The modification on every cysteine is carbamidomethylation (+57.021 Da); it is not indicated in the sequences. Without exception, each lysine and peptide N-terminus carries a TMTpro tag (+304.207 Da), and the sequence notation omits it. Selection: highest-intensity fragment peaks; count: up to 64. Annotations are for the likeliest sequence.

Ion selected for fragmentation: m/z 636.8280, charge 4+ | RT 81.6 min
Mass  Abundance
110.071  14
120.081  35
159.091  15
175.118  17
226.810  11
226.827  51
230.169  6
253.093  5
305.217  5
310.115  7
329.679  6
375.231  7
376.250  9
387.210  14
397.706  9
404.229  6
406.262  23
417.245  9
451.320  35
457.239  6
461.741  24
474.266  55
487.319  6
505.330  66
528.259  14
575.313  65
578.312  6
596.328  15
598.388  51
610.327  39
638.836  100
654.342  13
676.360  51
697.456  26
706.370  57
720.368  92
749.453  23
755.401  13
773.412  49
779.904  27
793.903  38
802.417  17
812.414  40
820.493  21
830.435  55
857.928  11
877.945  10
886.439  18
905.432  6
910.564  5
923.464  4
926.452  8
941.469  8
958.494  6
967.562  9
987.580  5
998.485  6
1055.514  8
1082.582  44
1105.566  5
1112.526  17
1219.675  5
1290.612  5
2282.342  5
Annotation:
110.071	imm(H)
120.081	imm(F)
175.118	y1
253.093	int. DH
310.115	int. DHG
329.679	y6-H2O++
387.210	y7++
406.262	b1
417.245	y3
457.239	y4-NH3
474.266	y4
487.319	b2-H2O
505.330	b2
575.313	y5
610.327	b8++
638.836	b9++
676.360	y6
720.368	b10++
749.453	b4
755.401	y7-H2O
773.412	y7
793.903	b11++
820.493	b5
830.435	y8
857.928	b12++
886.439	b13++
926.452	b14-NH3++
941.469	y9-NH3
958.494	y9
967.562	b6
1055.514	b17-H2O++
1082.582	b7
1105.566	y10
Match: TVMLAFDHGYFQGPTTGLER (prob. 99%)
Precursor error: +1.0 ppm
Matched intensity: 64%
Backbone bonds with an ion: 17 of 19
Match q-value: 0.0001
Probable co-eluting peptide: AYDTGWGGVVFK (3+, m/z 636.69): y1 451.320, y2 598.388, b3 654.342, y3 697.456, b5 812.414, y6 910.564, b6 998.485, b8 1112.526

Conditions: Proteolysis: trypsin. MS instrument: Orbitrap Fusion Lumos.